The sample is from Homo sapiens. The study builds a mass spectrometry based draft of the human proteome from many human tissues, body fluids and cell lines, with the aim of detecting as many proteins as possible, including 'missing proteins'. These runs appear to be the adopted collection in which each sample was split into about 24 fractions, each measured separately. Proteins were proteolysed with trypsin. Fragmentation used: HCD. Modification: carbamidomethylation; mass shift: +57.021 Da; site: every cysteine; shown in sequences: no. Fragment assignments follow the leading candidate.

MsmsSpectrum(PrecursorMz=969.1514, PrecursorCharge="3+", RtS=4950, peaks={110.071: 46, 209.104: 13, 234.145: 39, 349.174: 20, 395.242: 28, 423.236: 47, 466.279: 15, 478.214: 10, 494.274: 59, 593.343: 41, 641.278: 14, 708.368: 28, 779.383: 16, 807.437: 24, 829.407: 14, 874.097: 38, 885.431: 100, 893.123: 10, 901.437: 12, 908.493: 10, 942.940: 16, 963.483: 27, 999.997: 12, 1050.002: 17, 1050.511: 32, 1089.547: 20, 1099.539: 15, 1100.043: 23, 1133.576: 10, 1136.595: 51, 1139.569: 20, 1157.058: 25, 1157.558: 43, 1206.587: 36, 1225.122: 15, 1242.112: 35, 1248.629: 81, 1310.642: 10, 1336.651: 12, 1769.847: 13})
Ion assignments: 885.431 (y15^2+); 1248.629 (y10); 494.274 (b5); 1136.595 (b11); 423.236 (b4); 110.071 (immonium H); 1157.558 (y20^2+ isotope); 593.343 (b6); 234.145 (y2); 874.097 (y23^3+); 1206.587 (y21^2+); 1242.112 (y22^2+); 1050.511 (y18^2+ isotope); 395.242 (a4); 708.368 (b7); 963.483 (parent-NH3^3+); 1157.058 (y20^2+); 807.437 (b8); 1100.043 (y19^2+ isotope); 349.174 (y3); 1050.002 (y18^2+); 779.383 (y13^2+); 942.940 (y16^2+); 1099.539 (y19^2+); 466.279 (a5); 641.278 (y5); 829.407 (b16^2+); 209.104 (internal-HA); 1769.847 (y15); 901.437 (y7); 1336.651 (b24^2+); 1133.576 (y9-H2O); 478.214 (y4); 908.493 (b9); 1310.642 (y23^2+)
Best match: ATLHAVDVTLDPDTAHPHLFLYEDSK
Certainty: 99%
PTMs: none; Formula: C131H197N33O42; Calculated mass: 2904.4294 Da; Mass error: +1.0 ppm; Share of listed intensity explained: 93%; Bond coverage: 16 of 25; Species: Homo sapiens